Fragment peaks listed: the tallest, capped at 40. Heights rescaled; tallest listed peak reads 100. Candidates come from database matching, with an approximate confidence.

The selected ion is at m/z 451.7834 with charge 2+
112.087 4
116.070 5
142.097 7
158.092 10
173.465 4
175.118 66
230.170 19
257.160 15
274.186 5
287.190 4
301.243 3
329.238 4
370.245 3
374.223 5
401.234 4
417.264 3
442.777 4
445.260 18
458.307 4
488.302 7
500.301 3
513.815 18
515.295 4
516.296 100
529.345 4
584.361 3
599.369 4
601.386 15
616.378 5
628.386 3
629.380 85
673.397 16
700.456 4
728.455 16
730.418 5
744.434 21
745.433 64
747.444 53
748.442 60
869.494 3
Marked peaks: 112.087 is imm. R-NH3, 158.092 is y1-NH3, 175.118 is y1, 230.170 is intact tag, 257.160 is y2-NH3, 274.186 is y2, 287.190 is b1, 370.245 is y3-NH3, 374.223 is b2, 417.264 is a3, 442.777 is parent-H2O^2+, 445.260 is b3, 458.307 is y4, 488.302 is a4, 516.296 is b4, 529.345 is y5, 601.386 is a5, 616.378 is y6, 629.380 is b5, 700.456 is a6, 728.455 is b6
Call: (+229.16)-GSAAIVR (near certain, 99%)
Mods: a TMT 6/10/11-plex tag on the N-terminus; Formula: C36[13C]4H72N11[15N]O11; Calculated monoisotopic mass: 901.5548 Da; Precursor mass error: -2.8 ppm; Bond coverage: 6 of 6; Species: Chaetomium thermophilum; Observed mass: 901.552 Da; Stretches of unproven order: none

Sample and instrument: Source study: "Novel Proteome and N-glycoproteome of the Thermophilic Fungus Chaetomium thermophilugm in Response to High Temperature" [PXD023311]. Organism(s): Thermochaetoides thermophila. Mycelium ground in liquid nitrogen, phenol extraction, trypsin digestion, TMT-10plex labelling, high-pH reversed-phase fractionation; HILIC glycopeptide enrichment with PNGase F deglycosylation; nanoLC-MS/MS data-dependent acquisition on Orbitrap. Conditions of this sample: strain: CGMCC 3.17990; material: mycelium; medium: CCM medium; time: 3 days growth; temperature: 30, 50 and 55 °C mixed in one TMT set; fraction: 14. For digestion, trypsin was used. Data were collected with HCD fragmentation on Q Exactive Plus.